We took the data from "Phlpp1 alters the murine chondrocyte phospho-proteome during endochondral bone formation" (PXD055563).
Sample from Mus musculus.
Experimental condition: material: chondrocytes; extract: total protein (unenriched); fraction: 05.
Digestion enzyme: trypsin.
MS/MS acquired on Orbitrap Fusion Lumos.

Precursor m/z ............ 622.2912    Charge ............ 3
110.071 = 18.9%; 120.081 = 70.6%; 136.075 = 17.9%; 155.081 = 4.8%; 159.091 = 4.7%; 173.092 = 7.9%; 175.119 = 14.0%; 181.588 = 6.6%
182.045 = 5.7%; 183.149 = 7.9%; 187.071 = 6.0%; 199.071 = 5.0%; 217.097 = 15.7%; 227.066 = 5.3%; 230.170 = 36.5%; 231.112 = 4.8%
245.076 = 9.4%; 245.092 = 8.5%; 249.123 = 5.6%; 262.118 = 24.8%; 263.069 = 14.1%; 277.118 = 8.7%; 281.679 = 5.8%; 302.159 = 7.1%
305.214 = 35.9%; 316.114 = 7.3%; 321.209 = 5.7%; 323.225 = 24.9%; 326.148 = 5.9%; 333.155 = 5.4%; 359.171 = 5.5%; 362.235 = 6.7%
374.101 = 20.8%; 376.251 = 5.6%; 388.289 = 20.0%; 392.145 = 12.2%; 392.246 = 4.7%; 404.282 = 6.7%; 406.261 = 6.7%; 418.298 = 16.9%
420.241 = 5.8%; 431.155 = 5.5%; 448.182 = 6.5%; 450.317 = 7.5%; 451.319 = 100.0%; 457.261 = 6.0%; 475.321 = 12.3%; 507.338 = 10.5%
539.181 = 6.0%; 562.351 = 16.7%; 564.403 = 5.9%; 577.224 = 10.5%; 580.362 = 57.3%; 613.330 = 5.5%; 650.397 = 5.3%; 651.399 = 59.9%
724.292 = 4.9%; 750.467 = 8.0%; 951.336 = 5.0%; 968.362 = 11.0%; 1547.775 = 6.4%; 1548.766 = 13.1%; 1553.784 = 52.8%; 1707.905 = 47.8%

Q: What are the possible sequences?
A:
1. FNADEFEDM(ox)VAEK(tmtpro)	firm, 99%

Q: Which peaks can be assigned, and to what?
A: 120.081 is immonium F, 187.071 is internal AD, 227.066 is internal DE-H2O, 245.076 is internal DE, 245.092 is b2-NH3+, 249.123 is internal EF-CO, 262.118 is b2+, 263.069 is internal DM(ox), 277.118 is internal EF, 281.679 is y2-H2O++, 305.214 is intact tag, 316.114 is internal ADE, 333.155 is b3+, 392.145 is internal DEF, 431.155 is b4-NH3+, 448.182 is b4+, 451.319 is y1+, 539.181 is internal FEDM(ox), 562.351 is y2-H2O+, 577.224 is b5+, 580.362 is y2+, 651.399 is y3+, 724.292 is b6+, 750.467 is y4+, 951.336 is b8-NH3+, 968.362 is b8+

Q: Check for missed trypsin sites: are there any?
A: No missed sites.

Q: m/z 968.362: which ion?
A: You are looking at b8+ at m/z 968.362, which corresponds to the first 8 residues (FNADEFED), charge 1+.